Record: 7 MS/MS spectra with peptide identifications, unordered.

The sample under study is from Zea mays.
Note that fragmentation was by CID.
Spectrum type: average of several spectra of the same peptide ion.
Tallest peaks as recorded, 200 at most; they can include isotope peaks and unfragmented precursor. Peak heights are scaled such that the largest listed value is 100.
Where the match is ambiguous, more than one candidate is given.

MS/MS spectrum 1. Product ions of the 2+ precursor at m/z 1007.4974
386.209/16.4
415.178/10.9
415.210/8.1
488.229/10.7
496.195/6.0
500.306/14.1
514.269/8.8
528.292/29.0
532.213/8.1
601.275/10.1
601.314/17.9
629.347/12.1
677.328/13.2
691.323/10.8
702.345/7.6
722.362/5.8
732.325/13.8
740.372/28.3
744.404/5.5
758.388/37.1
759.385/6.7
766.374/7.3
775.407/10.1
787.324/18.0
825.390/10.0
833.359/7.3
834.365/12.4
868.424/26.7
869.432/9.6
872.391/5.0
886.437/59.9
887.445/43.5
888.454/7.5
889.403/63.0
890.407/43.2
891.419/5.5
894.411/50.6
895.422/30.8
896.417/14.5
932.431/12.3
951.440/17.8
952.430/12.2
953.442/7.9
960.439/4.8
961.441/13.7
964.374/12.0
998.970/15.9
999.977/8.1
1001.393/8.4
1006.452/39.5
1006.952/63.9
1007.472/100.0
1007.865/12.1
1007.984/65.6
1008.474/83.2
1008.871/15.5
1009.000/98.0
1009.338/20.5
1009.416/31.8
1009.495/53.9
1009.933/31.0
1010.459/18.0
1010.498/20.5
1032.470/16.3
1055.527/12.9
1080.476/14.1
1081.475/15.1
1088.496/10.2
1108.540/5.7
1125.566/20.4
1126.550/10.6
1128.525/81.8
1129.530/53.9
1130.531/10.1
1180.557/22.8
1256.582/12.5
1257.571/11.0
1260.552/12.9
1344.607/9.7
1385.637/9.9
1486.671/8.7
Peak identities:
- precursor++, 1007.472
- precursor++ iso2, 1008.474
- y11, 1128.525
- precursor++ iso1, 1007.984
- y8, 889.403
- b8, 886.437
- y11 iso1, 1129.530
- b8 iso1, 887.445
- y8 iso1, 890.407
- b7, 758.388
- b5, 528.292
- b7-H2O, 740.372
- b8-H2O, 868.424
- b11, 1125.566
- y3, 386.209
- precursor-NH3++, 998.970
- a5, 500.306
- y6, 677.328
- y12, 1256.582
- b6, 629.347
- y12 iso1, 1257.571
- y11 iso2, 1130.531
- y13, 1385.637
- b8-H2O iso1, 869.432
- y5, 514.269
- y14, 1486.671
- b4, 415.210
- b8 iso2, 888.454
- b7 iso1, 759.385
- b11-NH3, 1108.540
- y8 iso2, 891.419
- y8-NH3, 872.391
- y9, 960.439
Candidate: ATELLTEQPAAPDYGAPNR, confident, 99%

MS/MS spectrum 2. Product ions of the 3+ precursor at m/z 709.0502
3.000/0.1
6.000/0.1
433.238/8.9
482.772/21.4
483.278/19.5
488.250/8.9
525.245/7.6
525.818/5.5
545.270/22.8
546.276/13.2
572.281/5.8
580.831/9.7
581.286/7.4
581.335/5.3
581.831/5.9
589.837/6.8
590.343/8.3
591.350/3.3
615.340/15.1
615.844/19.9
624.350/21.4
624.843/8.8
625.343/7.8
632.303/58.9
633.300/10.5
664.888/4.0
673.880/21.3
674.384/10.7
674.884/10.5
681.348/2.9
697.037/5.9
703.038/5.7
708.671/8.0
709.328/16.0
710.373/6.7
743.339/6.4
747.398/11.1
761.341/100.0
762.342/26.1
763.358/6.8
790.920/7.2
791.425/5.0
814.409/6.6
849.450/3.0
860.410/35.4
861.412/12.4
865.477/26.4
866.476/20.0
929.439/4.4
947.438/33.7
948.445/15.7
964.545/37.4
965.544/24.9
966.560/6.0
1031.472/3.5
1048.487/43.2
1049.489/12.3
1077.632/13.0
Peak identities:
- y8, 761.341
- y7, 632.303
- y11, 1048.487
- b11, 964.545
- y9, 860.410
- y10, 947.438
- b10, 865.477
- y8 iso1, 762.342
- b11 iso1, 965.544
- y6, 545.270
- b11++, 482.772
- b14-H2O++, 624.350
- b15-H2O++, 673.880
- b10 iso1, 866.476
- b11++ iso1, 483.278
- y10 iso1, 948.445
- y6 iso1, 546.276
- b12, 1077.632
- y9 iso1, 861.412
- y11 iso1, 1049.489
- b16++, 747.398
- b15-H2O++ iso1, 674.384
- y7 iso1, 633.300
- b15-H2O++ iso2, 674.884
- b13-H2O++, 580.831
- y5, 488.250
- b10++, 433.238
- b14-NH3++, 624.843
- b13++ iso1, 590.343
- b14-NH3++ iso1, 625.343
- y12++, 581.286
- b17++, 790.920
- b13++, 589.837
- y8 iso2, 763.358
- y18++, 814.409
- y8-H2O, 743.339
- b11 iso2, 966.560
- b13-H2O++ iso2, 581.831
- y12-H2O++, 572.281
- precursor-H2O+++, 703.038
- b13-H2O++ iso1, 581.335
- b17++ iso1, 791.425
- y10-H2O, 929.439
- y11-NH3, 1031.472
Candidate: ALGQKPGGGVVITSVESGGNAAR, fairly confident, 90%

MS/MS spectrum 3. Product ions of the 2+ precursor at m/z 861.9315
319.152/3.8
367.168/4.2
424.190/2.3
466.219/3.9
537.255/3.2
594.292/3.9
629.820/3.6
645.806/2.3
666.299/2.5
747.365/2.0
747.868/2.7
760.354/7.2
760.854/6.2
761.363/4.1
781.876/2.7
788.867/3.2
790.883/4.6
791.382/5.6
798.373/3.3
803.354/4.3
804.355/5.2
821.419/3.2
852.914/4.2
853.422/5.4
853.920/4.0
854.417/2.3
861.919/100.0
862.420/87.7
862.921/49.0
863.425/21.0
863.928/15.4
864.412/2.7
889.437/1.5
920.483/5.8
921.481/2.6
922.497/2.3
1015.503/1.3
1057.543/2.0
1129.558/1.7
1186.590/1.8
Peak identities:
- precursor++, 861.919
- precursor++ iso1, 862.420
- precursor++ iso2, 862.921
- precursor++ iso3, 863.425
- b15++, 760.354
- b15++ iso1, 760.854
- b10, 920.483
- y15++ iso1, 791.382
- precursor-NH3++, 853.422
- y15++, 790.883
- y7, 803.354
- b4, 367.168
- precursor-H2O++, 852.914
- b15++ iso2, 761.363
- precursor-NH3++ iso1, 853.920
- y4, 466.219
- b7, 594.292
- y3, 319.152
- b16++, 788.867
- b9, 821.419
- y5, 537.255
- y14++ iso1, 747.868
- y15-H2O++, 781.876
- b10 iso1, 921.481
- y6, 666.299
- b5, 424.190
- precursor-NH3++ iso2, 854.417
- b10 iso2, 922.497
- b11, 1057.543
- y14++, 747.365
- b12, 1186.590
- y10, 1129.558
- y9, 1015.503
Candidate: AASHGGLNLVHEAFN[Deamidated]GK, confident, 99%

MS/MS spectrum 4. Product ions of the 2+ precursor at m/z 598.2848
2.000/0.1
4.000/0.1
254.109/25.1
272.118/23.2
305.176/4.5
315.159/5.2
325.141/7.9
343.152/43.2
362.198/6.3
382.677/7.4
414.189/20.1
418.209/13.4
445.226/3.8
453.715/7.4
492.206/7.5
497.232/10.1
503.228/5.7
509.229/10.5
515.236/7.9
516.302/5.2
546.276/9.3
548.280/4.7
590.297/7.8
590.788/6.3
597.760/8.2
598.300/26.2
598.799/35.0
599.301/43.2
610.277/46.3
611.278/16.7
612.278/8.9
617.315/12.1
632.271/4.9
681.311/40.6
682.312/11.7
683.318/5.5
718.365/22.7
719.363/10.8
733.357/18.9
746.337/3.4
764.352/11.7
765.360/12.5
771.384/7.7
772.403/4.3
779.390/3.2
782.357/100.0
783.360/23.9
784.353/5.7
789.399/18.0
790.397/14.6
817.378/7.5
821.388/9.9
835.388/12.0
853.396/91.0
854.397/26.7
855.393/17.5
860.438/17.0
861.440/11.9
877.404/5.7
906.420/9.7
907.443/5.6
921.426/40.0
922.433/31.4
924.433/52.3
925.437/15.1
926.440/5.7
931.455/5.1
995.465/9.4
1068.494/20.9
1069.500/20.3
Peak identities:
- y8, 782.357
- y9, 853.396
- y10, 924.433
- y6, 610.277
- b4, 343.152
- y7, 681.311
- y9 iso1, 854.397
- b3-H2O, 254.109
- y8 iso1, 783.360
- b3, 272.118
- y8-CH4SO, 718.365
- b5, 414.189
- y9-CH4SO, 789.399
- y9 iso2, 855.393
- y10-CH4SO, 860.438
- y6 iso1, 611.278
- y10 iso1, 925.437
- y9-CH4SO iso1, 790.397
- y7-CH4SO, 617.315
- y9-H2O, 835.388
- y10-CH4SO iso1, 861.440
- y7 iso1, 682.312
- y8-H2O, 764.352
- y8-CH4SO iso1, 719.363
- y5, 509.229
- b6-H2O, 497.232
- y10-H2O, 906.420
- y11, 995.465
- y6-CH4SO, 546.276
- y6 iso2, 612.278
- b6, 515.236
- b4-H2O, 325.141
- y5-NH3, 492.206
- y8-H2O++, 382.677
- y10-H2O++, 453.715
- y4, 362.198
- y8 iso2, 784.353
- y10 iso2, 926.440
- y7 iso2, 683.318
- a4, 315.159
- y11-CH4SO, 931.455
- y3, 305.176
- y5-CH4SO, 445.226
Candidate: [Acetyl]-ASAAATATM[Oxidation]GTGK, confident, 99%

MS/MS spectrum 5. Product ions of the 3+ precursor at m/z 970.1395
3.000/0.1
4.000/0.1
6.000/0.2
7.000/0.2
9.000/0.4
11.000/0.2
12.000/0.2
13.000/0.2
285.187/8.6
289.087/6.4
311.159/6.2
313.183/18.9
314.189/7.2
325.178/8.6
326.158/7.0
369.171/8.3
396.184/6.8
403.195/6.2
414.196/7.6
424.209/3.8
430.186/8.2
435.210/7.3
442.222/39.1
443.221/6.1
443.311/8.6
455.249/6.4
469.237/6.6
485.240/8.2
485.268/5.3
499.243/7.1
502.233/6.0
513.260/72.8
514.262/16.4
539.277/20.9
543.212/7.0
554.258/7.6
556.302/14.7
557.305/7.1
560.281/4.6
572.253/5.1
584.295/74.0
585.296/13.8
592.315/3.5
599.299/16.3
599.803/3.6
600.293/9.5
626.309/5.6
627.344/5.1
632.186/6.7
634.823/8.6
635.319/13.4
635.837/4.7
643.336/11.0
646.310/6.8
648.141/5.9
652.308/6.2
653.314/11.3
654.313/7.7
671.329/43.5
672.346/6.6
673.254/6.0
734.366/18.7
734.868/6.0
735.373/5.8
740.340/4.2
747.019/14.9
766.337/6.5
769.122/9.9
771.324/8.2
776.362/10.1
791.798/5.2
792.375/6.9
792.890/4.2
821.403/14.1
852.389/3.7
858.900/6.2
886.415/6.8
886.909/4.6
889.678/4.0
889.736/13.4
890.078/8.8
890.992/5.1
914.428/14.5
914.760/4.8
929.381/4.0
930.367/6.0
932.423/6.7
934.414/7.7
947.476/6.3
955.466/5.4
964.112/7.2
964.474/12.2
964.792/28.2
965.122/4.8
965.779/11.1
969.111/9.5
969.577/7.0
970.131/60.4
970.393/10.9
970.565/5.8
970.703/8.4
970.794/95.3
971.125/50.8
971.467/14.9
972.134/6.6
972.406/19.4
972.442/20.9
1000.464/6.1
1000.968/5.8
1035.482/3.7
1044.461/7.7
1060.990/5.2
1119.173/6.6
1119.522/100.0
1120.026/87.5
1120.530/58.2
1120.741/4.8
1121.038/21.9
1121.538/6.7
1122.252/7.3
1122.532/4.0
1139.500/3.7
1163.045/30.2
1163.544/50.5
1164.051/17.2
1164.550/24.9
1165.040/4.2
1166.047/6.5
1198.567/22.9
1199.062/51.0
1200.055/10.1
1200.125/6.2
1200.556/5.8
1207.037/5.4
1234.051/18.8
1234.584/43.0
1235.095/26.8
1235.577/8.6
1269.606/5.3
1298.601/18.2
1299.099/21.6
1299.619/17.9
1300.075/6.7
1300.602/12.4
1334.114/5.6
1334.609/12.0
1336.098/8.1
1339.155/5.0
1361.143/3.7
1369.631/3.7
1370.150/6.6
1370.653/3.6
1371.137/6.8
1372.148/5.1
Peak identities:
- y23++, 1119.522
- y23++ iso1, 1120.026
- b7, 584.295
- b6, 513.260
- precursor+++, 970.131
- y23++ iso2, 1120.530
- y25++ iso1, 1199.062
- y24++ iso1, 1163.544
- b8, 671.329
- b5, 442.222
- y24++, 1163.045
- precursor-NH3+++ iso1, 964.792
- y24++ iso3, 1164.550
- y25++, 1198.567
- y23++ iso3, 1121.038
- y27++ iso1, 1299.099
- b4, 313.183
- y26++, 1234.051
- y15++, 734.366
- y27++, 1298.601
- y27++ iso2, 1299.619
- y24++ iso2, 1164.051
- b6 iso1, 514.262
- y11++, 599.299
- a7, 556.302
- b10-H2O, 821.403
- b7 iso1, 585.296
- y28+++, 889.736
- precursor-NH3+++, 964.474
- y28++ iso1, 1334.609
- b8-H2O, 653.314
- a8, 643.336
- y28+++ iso1, 890.078
- a4, 285.187
- y12++, 634.823
- b8-H2O iso1, 654.313
- b4 iso1, 314.189
- precursor-H2O+++, 964.112
- a7 iso1, 557.305
- y29++ iso3, 1371.137
- y29++ iso1, 1370.150
- b5 iso1, 443.221
- y15++ iso1, 734.868
- y15++ iso2, 735.373
- y12-NH3++, 626.309
- y28++, 1334.114
- b14, 1269.606
- a6, 485.268
- b29++, 1339.155
- precursor-NH3+++ iso2, 965.122
- b5-H2O, 424.209
- y21++, 1035.482
- y29++, 1369.631
- y29-NH3++, 1361.143
- y11++ iso1, 599.803
- y29++ iso2, 1370.653
Candidate: AVAAEAASPAAVEMGN[Deamidated]GAAAPGLQRPDAMGR, fairly confident, 90%

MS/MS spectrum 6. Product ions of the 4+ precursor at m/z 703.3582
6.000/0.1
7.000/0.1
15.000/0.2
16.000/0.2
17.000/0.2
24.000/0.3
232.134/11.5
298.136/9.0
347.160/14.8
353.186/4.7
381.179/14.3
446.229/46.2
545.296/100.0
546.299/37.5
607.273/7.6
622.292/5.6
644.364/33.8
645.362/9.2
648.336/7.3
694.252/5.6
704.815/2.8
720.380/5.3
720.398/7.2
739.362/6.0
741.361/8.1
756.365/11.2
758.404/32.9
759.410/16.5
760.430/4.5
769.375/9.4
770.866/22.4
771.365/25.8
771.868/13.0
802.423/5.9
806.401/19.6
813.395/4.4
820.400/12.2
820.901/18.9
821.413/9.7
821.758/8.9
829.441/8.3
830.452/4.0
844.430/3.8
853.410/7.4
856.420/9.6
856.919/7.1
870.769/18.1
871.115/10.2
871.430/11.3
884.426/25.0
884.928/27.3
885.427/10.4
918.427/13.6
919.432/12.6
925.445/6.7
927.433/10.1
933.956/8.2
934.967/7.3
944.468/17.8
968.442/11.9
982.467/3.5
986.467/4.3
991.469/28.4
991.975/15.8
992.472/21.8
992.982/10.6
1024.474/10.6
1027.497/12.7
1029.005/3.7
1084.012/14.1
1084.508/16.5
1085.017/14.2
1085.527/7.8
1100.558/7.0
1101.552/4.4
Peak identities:
- y5, 545.296
- y4, 446.229
- y5 iso1, 546.299
- y6, 644.364
- y7, 758.404
- b19++, 991.469
- b17++ iso1, 884.928
- b14++ iso1, 771.365
- b17++, 884.426
- b14++, 770.866
- b19++ iso2, 992.472
- b15++ iso1, 820.901
- y9, 944.468
- b21++ iso1, 1084.508
- y7 iso1, 759.410
- b19++ iso1, 991.975
- y3, 347.160
- b4, 381.179
- b21++ iso2, 1085.017
- b21++, 1084.012
- b14++ iso2, 771.868
- b15++, 820.400
- b9, 968.442
- y2, 232.134
- b19++ iso3, 992.982
- b17++ iso2, 885.427
- y9-NH3, 927.433
- b15++ iso2, 821.413
- y24+++, 856.420
- y6 iso1, 645.362
- int(PAE), 298.136
- y8, 829.441
- b18++, 933.956
- b21++ iso3, 1085.527
- b6, 607.273
- b8, 853.410
- y11, 1100.558
- b18-NH3++, 925.445
- b11++, 622.292
- a4, 353.186
- y11 iso1, 1101.552
- y8 iso1, 830.452
- y20++, 1029.005
- b19-H2O++, 982.467
Candidate: ATAHPEFVDKFPAEVAGVDANVVVDGR, confident, 99%

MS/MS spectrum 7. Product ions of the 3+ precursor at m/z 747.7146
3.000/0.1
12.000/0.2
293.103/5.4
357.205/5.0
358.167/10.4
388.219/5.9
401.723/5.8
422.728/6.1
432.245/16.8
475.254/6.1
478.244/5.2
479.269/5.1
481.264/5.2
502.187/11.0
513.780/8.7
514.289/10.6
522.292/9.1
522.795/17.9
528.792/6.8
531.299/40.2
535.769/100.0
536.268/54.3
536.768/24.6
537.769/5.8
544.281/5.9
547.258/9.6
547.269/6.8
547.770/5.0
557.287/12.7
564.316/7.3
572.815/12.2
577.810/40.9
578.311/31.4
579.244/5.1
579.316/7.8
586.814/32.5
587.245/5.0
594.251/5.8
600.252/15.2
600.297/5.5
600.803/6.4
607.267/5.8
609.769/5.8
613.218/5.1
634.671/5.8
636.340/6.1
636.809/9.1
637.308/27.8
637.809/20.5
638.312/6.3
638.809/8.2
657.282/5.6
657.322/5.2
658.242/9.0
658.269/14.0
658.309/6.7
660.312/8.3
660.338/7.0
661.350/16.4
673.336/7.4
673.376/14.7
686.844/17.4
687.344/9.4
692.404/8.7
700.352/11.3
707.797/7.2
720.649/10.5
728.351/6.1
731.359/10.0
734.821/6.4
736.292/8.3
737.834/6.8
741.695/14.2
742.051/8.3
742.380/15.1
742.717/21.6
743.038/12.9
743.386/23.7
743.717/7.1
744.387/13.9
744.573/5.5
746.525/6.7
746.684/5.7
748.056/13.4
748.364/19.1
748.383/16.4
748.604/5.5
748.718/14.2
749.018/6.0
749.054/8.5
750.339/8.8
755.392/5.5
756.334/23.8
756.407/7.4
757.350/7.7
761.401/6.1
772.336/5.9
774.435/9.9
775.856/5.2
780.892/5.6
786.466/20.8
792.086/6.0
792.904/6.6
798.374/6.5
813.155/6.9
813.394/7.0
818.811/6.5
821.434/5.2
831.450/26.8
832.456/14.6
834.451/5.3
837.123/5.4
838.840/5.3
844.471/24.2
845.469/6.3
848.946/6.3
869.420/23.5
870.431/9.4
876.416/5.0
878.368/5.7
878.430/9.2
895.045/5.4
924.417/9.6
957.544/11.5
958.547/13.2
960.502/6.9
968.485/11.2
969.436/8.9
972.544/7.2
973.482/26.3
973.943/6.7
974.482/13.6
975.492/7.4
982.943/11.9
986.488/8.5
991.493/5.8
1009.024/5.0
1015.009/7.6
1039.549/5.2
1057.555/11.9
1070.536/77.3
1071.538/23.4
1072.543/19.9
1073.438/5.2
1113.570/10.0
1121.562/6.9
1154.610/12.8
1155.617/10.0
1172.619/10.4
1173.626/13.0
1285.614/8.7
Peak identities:
- y12++, 637.308
- y8, 831.450
- b9, 756.334
- y14++, 743.386
- b10, 869.420
- y12++ iso1, 637.809
- y13++, 686.844
- y4, 432.245
- y6, 661.350
- b7, 600.252
- y8 iso1, 832.456
- precursor-H2O+++, 741.695
- y11++, 557.287
- b11, 968.485
- y11, 1113.570
- y7, 774.435
- b10 iso1, 870.431
- y13++ iso1, 687.344
- y12++ iso3, 638.809
- b9 iso1, 757.350
- y7-H2O, 756.407
- y10++, 528.792
- y15++, 792.904
- y12++ iso2, 638.312
- a9, 728.351
- b8, 657.282
- y16++, 821.434
- y10-NH3, 1039.549
Candidate: AGDAADVGVLVC[Carbamidomethyl]GPQGLQTSVAR, confident, 99%